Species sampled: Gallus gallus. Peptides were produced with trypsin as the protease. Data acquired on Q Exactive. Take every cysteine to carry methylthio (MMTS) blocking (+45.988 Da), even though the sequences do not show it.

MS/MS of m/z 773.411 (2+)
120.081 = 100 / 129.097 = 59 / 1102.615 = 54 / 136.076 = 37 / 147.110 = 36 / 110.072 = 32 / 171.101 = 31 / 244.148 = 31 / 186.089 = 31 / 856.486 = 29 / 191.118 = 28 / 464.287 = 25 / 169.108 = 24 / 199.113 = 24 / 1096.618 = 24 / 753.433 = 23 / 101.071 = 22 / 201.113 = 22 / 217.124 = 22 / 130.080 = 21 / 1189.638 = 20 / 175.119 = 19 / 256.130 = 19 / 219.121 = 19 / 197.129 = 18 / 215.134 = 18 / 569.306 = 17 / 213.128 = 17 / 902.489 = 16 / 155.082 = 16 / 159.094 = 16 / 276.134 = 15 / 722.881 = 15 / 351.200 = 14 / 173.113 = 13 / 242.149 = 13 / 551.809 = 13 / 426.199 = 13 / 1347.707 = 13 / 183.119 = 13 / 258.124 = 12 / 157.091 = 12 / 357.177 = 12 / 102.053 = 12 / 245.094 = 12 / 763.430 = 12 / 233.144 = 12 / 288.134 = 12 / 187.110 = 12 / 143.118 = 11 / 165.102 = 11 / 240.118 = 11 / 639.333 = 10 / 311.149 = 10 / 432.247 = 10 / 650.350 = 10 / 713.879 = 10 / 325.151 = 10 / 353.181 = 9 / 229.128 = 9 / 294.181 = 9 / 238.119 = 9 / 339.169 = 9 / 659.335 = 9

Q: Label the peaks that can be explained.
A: y1+ +K at 147.11 | y2+ +F at 294.18 | y3+ +G at 351.20 | y4+ +I at 464.29 | y6+ +AD at 650.35 | y7+ +L at 763.43 | y10+ +PEL at 1102.62 | y10++ at 551.81 | y11+ +S at 1189.64 | y13+ +GT at 1347.71 | y14++ +P at 722.88 | b3+ +TPG at 256.13 | b4+ +T at 357.18 | y14-H2O++ at 713.88 | b3-H2O+ at 238.12 | b4-H2O+ at 339.17 | b5-H2O+ at 426.20 | internal-PELLAD at 639.33 | Imm-E at 102.05 | Imm-F at 120.08

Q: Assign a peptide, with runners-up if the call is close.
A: TPGTSPELLADIGFK, 99%